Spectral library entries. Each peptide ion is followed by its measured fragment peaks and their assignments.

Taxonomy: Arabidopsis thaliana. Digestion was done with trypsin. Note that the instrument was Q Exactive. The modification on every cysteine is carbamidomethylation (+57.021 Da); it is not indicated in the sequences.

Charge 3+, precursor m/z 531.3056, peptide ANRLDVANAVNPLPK
120.082 16
129.103 16 y1-H2O
130.087 8 y1-NH3
136.077 17
143.118 6
147.114 13 y1
158.093 8 a2
171.114 6
175.120 36
183.150 5
185.166 5
186.088 8 b2
199.181 5
201.123 4
212.105 7
213.161 4
214.120 5
220.109 4
226.156 5 y2-H2O
233.132 5
236.104 4
244.167 36 y2
264.100 15
285.158 5 internal-VAN
286.143 5 internal-DVA
287.137 6
304.163 32
311.173 9 internal-VNP
316.097 10
321.193 9
325.189 9 internal-NPL
328.098 84
346.109 58
400.221 10
405.215 5
417.248 26
431.197 6
454.305 16 y4
459.192 5
488.286 73
490.257 7
499.255 27
510.222 12
568.350 21 y5
570.303 47 b5
574.222 15
585.301 5
603.314 100
633.347 4
641.345 6
667.419 16 y6
669.372 32 b6
712.419 5 a7
716.399 52
726.385 8
736.351 5
738.464 11
740.410 22 b7
746.434 4
836.396 5
852.499 10 y8
854.456 14 b8
897.494 7 a9
925.492 10 b9
Confidence in the match: 99%

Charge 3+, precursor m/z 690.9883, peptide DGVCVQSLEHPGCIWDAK
120.082 42
129.103 52 y1-H2O
130.087 26 y1-NH3
133.044 47 Imm-C(cam)
136.077 30
141.067 33
147.114 34 y1
159.077 54
159.092 24 Imm-W
173.056 22 b2
175.119 16
185.166 14
187.072 62
200.141 7 y2-H2O
201.125 15 y2-NH3
215.140 8
218.151 62 y2
228.135 16
232.114 60
232.139 9
240.136 9
244.094 15
244.130 27 a3
258.110 8
260.108 35
263.104 9
268.166 7
272.125 26 b3
279.135 86
333.179 9 y3
341.147 17
369.225 21
388.167 9 internal-CVQ
390.236 8
519.256 22 y4
550.264 8
630.360 7
640.305 16
663.328 9 y11 2+
706.838 16 y12 2+
707.336 18 y12 2+ isotope
729.300 17 b7-NH3
753.372 22
761.863 8 y13-H2O 2+
762.362 42 y13-NH3 2+
769.347 19
770.871 8 y13 2+
771.366 16
813.445 39
820.403 26 y14 2+
826.388 14
849.393 9 y7
900.408 25 y15 2+
909.457 21
946.451 100 y8
996.473 9
1083.499 22 y9
1097.540 21
1195.530 8 y10-NH3
1208.555 8
1226.585 27
1325.660 31
1326.662 31
1412.660 8 y12
Confidence in the match: 99%

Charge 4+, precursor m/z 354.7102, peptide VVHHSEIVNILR
120.081 7
129.103 4
130.098 4
147.113 3
155.119 5
156.113 7
157.108 2 y1-H2O
158.093 12 y1-NH3
166.087 5
171.150 15 a2
175.120 69 y1
183.114 5
185.166 2
197.129 3
199.146 5 b2
199.181 3
200.141 3
201.148 4 y3 2+
214.120 5 internal-VN
225.100 3 internal-HS
229.156 2
237.135 3 b4 2+
241.143 4
253.168 3
258.099 3
271.177 11 y2-NH3
272.176 3
275.126 11 internal-HH
282.182 2
285.011 32
288.204 100 y2
314.138 3
331.176 7
336.167 6 b6-H2O 2+
336.208 7 b3
338.184 3
345.174 21 b6 2+
378.711 2
387.718 21
401.288 18 y3
401.716 14 b7 2+
445.271 5 a4
461.204 3
467.228 4 internal-HSEI
473.191 3
473.265 8 b4
491.201 9 internal-HHSE
498.306 15 y4-NH3
515.333 11 y4
526.300 4
560.298 6 b5
576.290 3
590.268 5
597.376 5 y5-NH3
604.286 8
618.265 2
661.344 4 a6
671.330 16 b6-H2O
689.340 51 b6
703.356 8
774.429 6 a7
784.414 3 b7-H2O
802.426 29 b7
901.488 6 b8
Confidence in the match: 99%

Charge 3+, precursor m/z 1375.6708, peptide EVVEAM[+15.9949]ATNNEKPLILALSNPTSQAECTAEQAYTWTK
129.103 26 y1-H2O
130.087 14 y1-NH3
136.077 15 Imm-Y
138.056 15
147.114 25 y1
159.092 12 Imm-W
171.113 12 internal-PT-CO
175.120 13
183.150 14 internal-PL-CO
185.129 14 internal-LA
199.109 16 internal-PT
201.125 31 a2
204.088 19
211.145 20 internal-PL
229.120 61 b2
248.162 56 y2
300.157 21 internal-VEA
310.179 12 b3-H2O
324.229 24 internal-PLI
328.187 23 b3
389.183 13 internal-TWT
414.199 18 internal-PTSQ
434.241 63 y3
437.314 13 internal-PLIL
457.232 17 b4
485.236 13 internal-PTSQA
508.351 14 internal-PLILA
510.258 21 b5-H2O
528.272 21 b5
535.291 100 y4
614.278 19 internal-PTSQAE
636.446 12
675.302 25 b6
698.355 67 y5
746.351 23 b7
748.311 13
769.394 53 y6
829.385 14 b8-H2O
847.387 14 b8
880.419 16 y7-NH3
897.454 38 y7
977.437 17 y17-H2O 2+
986.450 42 y17 2+
1026.505 43 y8
1027.495 23
1097.533 34 y9
1186.507 13 b11-H2O
1187.504 14 b11-NH3
1198.578 36 y10
1199.597 27
1204.508 26 b11
1358.607 63 y11
1487.649 62 y12
1558.694 71 y13
1686.756 15 y14
1687.752 18 y14 isotope
1768.894 20
1773.786 28 y15
1953.929 14
1955.896 12
1971.886 65 y17
2154.093 17 b20
2156.040 14
2173.936 13
Confidence in the match: 99%